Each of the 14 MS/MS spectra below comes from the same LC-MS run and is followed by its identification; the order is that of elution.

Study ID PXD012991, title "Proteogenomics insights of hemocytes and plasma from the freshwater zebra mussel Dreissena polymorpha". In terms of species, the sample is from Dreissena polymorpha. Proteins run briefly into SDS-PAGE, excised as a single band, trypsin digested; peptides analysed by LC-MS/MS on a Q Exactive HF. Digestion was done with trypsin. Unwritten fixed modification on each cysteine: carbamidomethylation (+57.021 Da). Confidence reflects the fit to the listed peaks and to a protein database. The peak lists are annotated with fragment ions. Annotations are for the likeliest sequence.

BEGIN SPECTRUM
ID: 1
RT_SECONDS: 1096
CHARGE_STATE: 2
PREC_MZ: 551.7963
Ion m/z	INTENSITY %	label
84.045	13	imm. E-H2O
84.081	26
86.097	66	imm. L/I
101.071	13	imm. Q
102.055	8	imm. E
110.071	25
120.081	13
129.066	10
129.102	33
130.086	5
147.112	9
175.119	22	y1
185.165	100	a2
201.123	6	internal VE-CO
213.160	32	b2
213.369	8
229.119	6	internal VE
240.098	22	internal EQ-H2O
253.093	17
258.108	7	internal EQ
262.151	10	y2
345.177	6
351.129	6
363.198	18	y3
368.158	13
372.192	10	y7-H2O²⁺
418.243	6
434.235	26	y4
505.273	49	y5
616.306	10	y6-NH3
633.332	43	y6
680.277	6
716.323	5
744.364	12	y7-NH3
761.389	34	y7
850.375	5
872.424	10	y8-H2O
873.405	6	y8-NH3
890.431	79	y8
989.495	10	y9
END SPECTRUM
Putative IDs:
- LVEQQAATSR [0.99]
Molecular formula: C45H79N15O17
Theoretical neutral mass: 1101.5778 Da
Matched intensity: 76%
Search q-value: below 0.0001

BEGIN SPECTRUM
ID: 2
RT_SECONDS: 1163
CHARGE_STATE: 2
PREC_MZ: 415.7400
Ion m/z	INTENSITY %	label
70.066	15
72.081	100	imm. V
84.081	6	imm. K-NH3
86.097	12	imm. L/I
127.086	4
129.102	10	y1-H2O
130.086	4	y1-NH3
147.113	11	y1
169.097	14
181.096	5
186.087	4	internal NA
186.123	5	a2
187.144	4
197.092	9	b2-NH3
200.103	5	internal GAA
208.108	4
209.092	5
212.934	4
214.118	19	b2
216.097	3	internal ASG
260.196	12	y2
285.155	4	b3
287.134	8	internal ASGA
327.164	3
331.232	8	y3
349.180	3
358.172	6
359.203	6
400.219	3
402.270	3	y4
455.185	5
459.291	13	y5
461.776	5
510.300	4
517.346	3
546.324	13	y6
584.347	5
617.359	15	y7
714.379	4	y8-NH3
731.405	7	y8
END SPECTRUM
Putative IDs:
- VNASGAALK [0.99]
Molecular formula: C35H63N11O12
Theoretical neutral mass: 829.4658 Da
Matched intensity: 74%
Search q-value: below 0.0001

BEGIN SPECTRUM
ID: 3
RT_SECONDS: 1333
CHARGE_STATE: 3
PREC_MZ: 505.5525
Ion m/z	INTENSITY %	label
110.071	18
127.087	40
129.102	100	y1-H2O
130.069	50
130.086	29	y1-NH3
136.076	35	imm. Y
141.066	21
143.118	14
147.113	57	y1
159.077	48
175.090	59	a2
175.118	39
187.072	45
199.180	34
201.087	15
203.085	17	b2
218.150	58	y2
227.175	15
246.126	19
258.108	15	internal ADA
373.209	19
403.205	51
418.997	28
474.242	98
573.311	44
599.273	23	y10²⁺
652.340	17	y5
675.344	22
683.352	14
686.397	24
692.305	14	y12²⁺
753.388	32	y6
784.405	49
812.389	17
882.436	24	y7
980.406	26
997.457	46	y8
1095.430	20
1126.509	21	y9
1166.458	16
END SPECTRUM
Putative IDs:
- MADAEDETYRDAK [0.99]
Molecular formula: C61H95N17O26S
Theoretical neutral mass: 1513.6355 Da
Matched intensity: 41%
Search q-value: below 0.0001

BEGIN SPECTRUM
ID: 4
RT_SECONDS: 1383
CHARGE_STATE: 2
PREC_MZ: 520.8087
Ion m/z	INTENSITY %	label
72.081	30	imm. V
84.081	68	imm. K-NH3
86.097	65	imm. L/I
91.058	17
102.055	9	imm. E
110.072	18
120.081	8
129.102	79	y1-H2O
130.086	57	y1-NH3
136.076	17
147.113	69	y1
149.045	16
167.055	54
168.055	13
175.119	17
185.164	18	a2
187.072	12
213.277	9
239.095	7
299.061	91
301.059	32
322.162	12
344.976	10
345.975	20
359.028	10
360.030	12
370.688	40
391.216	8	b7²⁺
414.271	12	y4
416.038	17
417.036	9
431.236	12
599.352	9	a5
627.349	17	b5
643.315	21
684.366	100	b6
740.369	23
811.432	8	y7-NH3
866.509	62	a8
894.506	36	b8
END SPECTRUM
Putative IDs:
- VIREEGPLK [0.99]
Molecular formula: C46H81N13O14
Theoretical neutral mass: 1039.6026 Da
Matched intensity: 57%
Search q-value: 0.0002

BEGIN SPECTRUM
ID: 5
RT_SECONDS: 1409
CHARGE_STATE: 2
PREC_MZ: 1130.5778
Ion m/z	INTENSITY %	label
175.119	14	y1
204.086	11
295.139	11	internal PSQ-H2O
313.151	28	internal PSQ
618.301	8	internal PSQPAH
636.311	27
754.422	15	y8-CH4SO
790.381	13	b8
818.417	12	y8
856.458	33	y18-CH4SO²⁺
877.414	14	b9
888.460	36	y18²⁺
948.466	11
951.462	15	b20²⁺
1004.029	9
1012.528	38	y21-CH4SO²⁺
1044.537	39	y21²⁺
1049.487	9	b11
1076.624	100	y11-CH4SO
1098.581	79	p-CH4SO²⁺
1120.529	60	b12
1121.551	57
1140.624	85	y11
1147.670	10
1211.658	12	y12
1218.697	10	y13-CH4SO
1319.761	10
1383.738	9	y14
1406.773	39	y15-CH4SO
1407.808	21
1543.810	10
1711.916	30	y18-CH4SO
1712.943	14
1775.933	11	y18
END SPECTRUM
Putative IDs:
- TAPSQPAHSTAAPPKPTGM[+15.9949]GAIR [0.90]
Molecular formula: C96H158N30O31S
Theoretical neutral mass: 2259.1430 Da
Matched intensity: 80%
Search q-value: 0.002

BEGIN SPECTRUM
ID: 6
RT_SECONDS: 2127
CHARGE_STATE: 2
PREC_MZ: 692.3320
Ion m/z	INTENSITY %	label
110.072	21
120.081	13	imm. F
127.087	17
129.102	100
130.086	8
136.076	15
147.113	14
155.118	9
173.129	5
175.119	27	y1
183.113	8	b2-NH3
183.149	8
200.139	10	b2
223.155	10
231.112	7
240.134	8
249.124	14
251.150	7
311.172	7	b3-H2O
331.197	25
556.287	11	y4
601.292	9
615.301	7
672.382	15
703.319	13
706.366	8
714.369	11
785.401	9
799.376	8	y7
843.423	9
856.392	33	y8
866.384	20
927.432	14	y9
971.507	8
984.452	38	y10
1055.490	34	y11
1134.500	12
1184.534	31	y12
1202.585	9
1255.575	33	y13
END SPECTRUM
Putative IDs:
- KAEAGAGGGEFSFR [0.90]
Molecular formula: C60H90N18O20
Theoretical neutral mass: 1382.6579 Da
Matched intensity: 40%
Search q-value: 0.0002

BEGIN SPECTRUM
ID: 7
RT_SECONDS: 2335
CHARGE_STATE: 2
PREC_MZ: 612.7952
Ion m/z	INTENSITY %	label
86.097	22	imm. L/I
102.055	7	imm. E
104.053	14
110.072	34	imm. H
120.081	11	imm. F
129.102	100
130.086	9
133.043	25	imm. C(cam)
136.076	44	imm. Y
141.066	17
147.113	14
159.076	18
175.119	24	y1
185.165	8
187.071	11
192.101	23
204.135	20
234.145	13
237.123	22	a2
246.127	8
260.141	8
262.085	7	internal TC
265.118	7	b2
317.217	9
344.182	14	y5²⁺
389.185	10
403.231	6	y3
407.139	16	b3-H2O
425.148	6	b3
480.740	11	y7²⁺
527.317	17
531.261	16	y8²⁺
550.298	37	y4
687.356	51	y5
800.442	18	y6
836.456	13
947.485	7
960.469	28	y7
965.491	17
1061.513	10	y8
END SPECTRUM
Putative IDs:
- YTCLHFVER [0.99]
Molecular formula: C55H81N15O15S
Theoretical neutral mass: 1223.5757 Da
Matched intensity: 55%
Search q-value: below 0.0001
Likely also present: MKETAEAFLGK (2+), giving 147.113: y1; 204.135: y2; 260.141: b2; 317.217: y3; 389.185: b3; 836.456: y8; 965.491: y9

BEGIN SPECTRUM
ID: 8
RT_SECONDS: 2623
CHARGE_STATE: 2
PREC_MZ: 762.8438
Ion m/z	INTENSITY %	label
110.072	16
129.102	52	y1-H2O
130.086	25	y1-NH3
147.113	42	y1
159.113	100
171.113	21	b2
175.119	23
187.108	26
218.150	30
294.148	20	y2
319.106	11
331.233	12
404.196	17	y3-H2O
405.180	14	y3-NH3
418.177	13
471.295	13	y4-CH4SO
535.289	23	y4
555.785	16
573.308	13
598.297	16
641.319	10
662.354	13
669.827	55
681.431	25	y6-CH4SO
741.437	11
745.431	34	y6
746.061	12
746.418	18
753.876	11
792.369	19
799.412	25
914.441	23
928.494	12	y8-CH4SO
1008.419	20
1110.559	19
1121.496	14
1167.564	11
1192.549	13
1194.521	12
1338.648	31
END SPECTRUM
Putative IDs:
- LGSDCSCPILQM[+15.9949]K [0.90]
Molecular formula: C61H105N17O22S3
Theoretical neutral mass: 1523.6782 Da
Matched intensity: 33%
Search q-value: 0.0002
Likely also present: SVGGGGPVDHMAELAK (2+), giving 187.108: b2; 218.150: y2; 331.233: y3; 662.354: y6; 799.412: y7; 914.441: y8; 1110.559: y10; 1194.521: b13; 1338.648: y14

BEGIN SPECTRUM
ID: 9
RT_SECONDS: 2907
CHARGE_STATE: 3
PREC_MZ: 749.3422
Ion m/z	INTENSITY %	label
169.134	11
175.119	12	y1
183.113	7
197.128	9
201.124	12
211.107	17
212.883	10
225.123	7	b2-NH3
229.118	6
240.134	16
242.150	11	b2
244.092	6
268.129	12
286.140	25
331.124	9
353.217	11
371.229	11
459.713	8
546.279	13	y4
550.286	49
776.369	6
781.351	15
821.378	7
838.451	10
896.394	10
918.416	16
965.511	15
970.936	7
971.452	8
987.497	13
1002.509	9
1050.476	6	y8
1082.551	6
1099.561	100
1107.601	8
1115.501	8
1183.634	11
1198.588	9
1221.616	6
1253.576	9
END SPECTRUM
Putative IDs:
- LQSDQISASHEM[+15.9949]LEDWQGR [0.90]
Molecular formula: C93H144N28O35S
Theoretical neutral mass: 2245.0070 Da
Matched intensity: 9%
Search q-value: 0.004

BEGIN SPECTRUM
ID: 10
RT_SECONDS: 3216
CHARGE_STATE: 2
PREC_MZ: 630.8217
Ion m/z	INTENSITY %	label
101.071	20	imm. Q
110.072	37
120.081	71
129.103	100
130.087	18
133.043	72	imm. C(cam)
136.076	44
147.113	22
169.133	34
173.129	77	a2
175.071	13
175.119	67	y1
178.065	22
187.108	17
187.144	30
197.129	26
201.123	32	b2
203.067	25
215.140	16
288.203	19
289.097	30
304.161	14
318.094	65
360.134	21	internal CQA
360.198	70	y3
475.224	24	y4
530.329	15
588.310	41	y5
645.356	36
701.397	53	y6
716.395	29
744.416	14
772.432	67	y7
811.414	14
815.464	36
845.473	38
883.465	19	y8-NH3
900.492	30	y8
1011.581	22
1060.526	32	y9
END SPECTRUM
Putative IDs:
- SLCQALLDGQR [0.99]
Molecular formula: C51H89N17O18S
Theoretical neutral mass: 1259.6292 Da
Matched intensity: 44%
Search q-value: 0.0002
Likely also present: SDDVTVDAGLAAK (2+), giving 147.113: y1; 203.067: b2; 318.094: b3; 530.329: y6; 645.356: y7; 845.473: y9

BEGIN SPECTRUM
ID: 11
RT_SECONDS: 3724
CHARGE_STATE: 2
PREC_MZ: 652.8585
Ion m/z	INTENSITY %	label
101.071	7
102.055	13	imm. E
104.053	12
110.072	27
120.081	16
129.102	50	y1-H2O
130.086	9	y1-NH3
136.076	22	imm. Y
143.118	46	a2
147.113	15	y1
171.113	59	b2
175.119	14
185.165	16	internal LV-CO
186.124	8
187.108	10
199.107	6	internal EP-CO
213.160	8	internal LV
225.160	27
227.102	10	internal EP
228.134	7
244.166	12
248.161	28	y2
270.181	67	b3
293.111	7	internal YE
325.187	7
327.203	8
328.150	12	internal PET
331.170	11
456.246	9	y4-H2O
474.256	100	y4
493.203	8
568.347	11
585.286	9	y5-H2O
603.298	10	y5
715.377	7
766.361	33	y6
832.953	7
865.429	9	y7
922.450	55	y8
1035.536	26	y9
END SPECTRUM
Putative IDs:
- GLVLGVYEPETK [0.99]
Molecular formula: C60H97N13O19
Theoretical neutral mass: 1303.7024 Da
Matched intensity: 76%
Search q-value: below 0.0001

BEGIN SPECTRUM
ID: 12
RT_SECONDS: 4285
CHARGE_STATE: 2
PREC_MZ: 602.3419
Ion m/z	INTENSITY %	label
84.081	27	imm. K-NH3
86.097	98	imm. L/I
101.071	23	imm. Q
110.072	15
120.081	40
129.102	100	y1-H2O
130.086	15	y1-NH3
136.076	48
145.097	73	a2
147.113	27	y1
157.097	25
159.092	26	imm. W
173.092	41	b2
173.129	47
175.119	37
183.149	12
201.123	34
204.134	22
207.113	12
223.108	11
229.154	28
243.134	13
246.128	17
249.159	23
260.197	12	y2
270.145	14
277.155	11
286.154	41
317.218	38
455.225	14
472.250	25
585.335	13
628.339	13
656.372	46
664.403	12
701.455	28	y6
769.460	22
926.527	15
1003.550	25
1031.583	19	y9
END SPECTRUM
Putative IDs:
- TASGWSLQLLK [0.90]
Molecular formula: C55H90N14O16
Theoretical neutral mass: 1202.6659 Da
Matched intensity: 42%
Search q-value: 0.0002

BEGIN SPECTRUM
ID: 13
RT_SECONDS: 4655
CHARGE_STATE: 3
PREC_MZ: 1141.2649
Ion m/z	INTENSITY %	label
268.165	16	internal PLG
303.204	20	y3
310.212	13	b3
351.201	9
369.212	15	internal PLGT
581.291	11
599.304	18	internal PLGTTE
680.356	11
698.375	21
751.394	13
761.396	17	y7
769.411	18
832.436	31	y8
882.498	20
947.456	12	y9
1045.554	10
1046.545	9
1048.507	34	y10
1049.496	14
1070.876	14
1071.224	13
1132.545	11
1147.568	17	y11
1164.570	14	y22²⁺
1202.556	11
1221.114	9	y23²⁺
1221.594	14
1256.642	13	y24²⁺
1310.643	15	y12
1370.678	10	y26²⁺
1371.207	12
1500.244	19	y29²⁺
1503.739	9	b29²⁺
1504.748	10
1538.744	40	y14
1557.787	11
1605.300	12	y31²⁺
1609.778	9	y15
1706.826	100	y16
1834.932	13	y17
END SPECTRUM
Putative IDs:
- VLPLGTTEVALYATSAKPAPMYVTDAGCQIVGK [0.99]
Molecular formula: C153H249N37O47S2
Theoretical neutral mass: 3420.7673 Da
Matched intensity: 66%
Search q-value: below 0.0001

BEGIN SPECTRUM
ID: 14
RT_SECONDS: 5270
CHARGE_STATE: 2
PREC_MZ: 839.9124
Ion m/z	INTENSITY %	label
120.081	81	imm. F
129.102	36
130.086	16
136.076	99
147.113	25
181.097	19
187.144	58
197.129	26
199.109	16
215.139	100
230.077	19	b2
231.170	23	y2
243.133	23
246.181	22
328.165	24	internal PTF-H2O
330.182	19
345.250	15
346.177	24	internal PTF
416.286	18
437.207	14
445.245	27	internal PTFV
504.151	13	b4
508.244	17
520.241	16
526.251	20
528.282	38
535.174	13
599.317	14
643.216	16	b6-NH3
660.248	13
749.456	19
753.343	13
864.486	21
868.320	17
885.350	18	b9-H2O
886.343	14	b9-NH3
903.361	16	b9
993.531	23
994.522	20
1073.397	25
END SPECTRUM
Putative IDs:
- DNNCGVATAPTFVTLV [0.90]
Molecular formula: C72H115N19O25S
Theoretical neutral mass: 1677.8032 Da
Matched intensity: 26%
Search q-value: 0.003
Likely also present: EIETAIKSETSGYLEDGYLAVVK (3+), giving 147.113: y1; 243.133: b2; 246.181: y2; 345.250: y3; 416.286: y4; 749.456: y7; 864.486: y8; 993.531: y9